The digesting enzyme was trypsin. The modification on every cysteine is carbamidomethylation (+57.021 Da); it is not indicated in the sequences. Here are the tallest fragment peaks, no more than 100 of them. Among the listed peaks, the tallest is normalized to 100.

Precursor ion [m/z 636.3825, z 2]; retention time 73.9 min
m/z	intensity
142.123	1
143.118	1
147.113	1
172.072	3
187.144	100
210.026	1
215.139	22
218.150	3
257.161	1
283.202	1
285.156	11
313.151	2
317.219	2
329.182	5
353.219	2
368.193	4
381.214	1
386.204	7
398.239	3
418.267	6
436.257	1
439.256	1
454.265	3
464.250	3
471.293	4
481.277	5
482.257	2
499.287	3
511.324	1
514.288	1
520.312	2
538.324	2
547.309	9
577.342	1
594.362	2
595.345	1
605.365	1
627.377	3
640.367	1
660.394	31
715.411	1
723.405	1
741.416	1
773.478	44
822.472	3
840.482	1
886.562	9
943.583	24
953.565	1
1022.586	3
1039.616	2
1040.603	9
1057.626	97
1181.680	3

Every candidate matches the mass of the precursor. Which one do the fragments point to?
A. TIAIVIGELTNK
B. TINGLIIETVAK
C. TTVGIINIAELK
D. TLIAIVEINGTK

Selected: B, TINGLIIETVAK. How many b and y ions match? 3 for A, 14 for B, 1 for C and 3 for D.

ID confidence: 99%
Marked peaks: {"147.113": "y1", "172.072": "int(NG)", "187.144": "a2", "215.139": "b2", "218.150": "y2", "285.156": "int(ING)", "317.219": "y3", "329.182": "b3", "368.193": "b4-H2O", "386.204": "b4", "398.239": "int(INGL)", "418.267": "y4", "471.293": "a5", "481.277": "b5-H2O", "482.257": "b5-NH3", "499.287": "b5", "520.312": "y10-H2O^2", "547.309": "y5", "577.342": "y11-NH3^2", "594.362": "b6-H2O", "595.345": "b6-NH3", "627.377": "p-H2O^2", "660.394": "y6", "773.478": "y7", "886.562": "y8", "943.583": "y9", "1039.616": "y10-H2O", "1040.603": "y10-NH3", "1057.626": "y10"}